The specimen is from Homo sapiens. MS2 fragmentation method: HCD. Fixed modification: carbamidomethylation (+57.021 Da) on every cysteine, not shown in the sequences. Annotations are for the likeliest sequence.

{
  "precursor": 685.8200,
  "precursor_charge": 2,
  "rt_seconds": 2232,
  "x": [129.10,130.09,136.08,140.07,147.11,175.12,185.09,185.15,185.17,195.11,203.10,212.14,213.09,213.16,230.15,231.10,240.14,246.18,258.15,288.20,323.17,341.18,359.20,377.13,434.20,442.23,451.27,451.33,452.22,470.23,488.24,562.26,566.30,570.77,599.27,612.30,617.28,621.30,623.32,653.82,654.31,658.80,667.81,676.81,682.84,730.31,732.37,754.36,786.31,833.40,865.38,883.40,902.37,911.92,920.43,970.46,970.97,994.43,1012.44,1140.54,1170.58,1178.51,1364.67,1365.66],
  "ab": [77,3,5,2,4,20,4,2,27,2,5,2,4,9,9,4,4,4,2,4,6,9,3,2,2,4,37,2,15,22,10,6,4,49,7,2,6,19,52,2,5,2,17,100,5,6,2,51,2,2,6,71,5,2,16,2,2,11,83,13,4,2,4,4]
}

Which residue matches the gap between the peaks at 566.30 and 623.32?
Subtraction gives 57.02, which matches the residue mass of glycine (G) (57.02).

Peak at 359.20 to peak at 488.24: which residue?
That is a gap of 129.04, so it matches glutamate (E) (residue mass 129.04).

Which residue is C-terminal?
R, that is, arginine.

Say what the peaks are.
y1 +R (175.12), y2 +I (288.20), y3 +Y (451.27), y4 +D (566.30), y5 +G (623.32), y6 +M (754.36), y7 +E (883.40), y8 +E (1012.44), y9 +K (1140.54), y9++ (570.77), y10++ +T (621.30), b2 +ET (231.10), b3 +K (359.20), b4 +E (488.24), b5 +E (617.28), y8-H2O (994.43), y9-NH3++ (562.26), y10-H2O++ (612.30), b2-H2O (213.09), b3-H2O (341.18), b4-H2O (470.23), b5-H2O (599.27), b6-H2O (730.31), b8-H2O (902.37), b10-H2O (1178.51), a2 (203.10), precursor-H2O++ (676.81), internal TK-H2O (212.14), internal TK (230.15), internal KE-H2O (240.14), internal KE (258.15), imm Y (136.08)

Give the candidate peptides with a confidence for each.
  ETKEEMGDYIR, 99%